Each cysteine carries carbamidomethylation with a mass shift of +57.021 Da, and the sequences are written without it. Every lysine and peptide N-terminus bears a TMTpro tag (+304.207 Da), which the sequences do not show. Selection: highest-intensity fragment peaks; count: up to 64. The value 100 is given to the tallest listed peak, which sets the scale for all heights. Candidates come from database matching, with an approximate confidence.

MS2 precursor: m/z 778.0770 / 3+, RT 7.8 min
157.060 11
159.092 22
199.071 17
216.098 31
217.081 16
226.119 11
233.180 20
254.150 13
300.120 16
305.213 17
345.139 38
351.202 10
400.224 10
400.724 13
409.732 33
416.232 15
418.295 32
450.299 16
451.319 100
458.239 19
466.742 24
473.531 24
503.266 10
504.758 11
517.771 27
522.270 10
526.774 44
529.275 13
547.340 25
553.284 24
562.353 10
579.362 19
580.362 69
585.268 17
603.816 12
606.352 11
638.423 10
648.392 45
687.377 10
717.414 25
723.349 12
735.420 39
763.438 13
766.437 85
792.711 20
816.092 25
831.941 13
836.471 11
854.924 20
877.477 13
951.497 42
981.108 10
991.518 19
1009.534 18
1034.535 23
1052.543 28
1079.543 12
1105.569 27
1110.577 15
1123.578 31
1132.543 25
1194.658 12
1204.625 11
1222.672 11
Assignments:
  451.319 y1
  580.362 y2
  766.437 y3
  1009.534 y5
  1110.577 y6
  418.295 b1
  547.340 b2
  648.392 b3
  735.420 b4
  836.471 b5
  951.497 b6
  1052.543 b7
  1123.578 b8
  562.353 y2-18
  877.477 y4-18
  991.518 y5-18
  717.414 b4-18
  1034.535 b7-18
  1105.569 b8-18
  1204.625 b9-18
  199.071 internal TD-18
  216.098 internal TN
  217.081 internal TD
  345.139 internal TNE
  159.092 imm W
  305.213 tag ion
Likeliest peptide: LETSTDTAVTNEWEK
Confidence in the match: 0.99
Formula: C89[13C]14H164N20[15N]4O36; Monoisotopic mass: 2331.2091 Da; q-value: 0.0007; Protein: Band 4.1-like protein 3 (EPB41L3, Q9Y2J2); Residues: 743-757; Termini: one end was not made by the enzyme; Stretches of unproven order: N11-E12

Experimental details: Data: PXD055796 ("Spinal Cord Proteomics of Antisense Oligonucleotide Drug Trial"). Organism: Homo sapiens. Sample details: run type: fraction series; material: spinal cord tissue; extract: high-pH reversed-phase peptide fraction; fraction: 58. Digestion was done with trypsin. The mass spectrometer used was Orbitrap Astral, with HCD as the fragmentation method.